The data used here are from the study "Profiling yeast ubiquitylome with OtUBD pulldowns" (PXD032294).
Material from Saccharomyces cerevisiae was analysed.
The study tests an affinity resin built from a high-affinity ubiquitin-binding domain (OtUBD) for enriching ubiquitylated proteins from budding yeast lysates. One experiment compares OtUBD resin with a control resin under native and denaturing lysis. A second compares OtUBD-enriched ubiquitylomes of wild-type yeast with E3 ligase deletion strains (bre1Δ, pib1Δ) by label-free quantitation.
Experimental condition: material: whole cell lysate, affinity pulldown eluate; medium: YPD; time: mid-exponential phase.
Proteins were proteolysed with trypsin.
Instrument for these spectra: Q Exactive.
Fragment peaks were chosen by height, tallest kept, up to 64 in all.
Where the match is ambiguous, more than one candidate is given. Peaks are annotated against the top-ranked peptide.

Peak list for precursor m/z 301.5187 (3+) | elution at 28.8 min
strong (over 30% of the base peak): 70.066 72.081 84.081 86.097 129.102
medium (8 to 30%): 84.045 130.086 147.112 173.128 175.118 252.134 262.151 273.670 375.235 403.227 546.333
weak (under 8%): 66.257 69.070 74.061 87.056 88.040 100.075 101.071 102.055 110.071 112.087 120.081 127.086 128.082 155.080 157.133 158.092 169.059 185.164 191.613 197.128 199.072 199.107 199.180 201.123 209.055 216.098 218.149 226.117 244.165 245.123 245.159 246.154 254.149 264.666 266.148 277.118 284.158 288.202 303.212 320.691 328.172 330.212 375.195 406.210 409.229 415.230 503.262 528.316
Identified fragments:
175.12,y1+ +R
262.15,y2+ +S
375.24,y3+ +I
415.23,b4+
528.32,b5+ +I
264.67,b5++
158.09,y1-NH3+
245.12,y2-NH3+
120.08,b2-H2O++
84.05,Imm-Q-NH3
84.08,Imm-K-NH3
86.10,Imm-L/I
101.07,Imm-Q
112.09,Imm-R-NH3
Peptide call: KQSAIISR 95%
Calculated mass: 901.5345 Da; Precursor error: -0.3 ppm; Intensity explained: 40%; Bonds covered: 4 of 7; From protein: E3 ubiquitin-protein ligase HUL5 (HUL5, P53119); Observed mass: 901.534 Da; Stretches of unproven order: K1-A4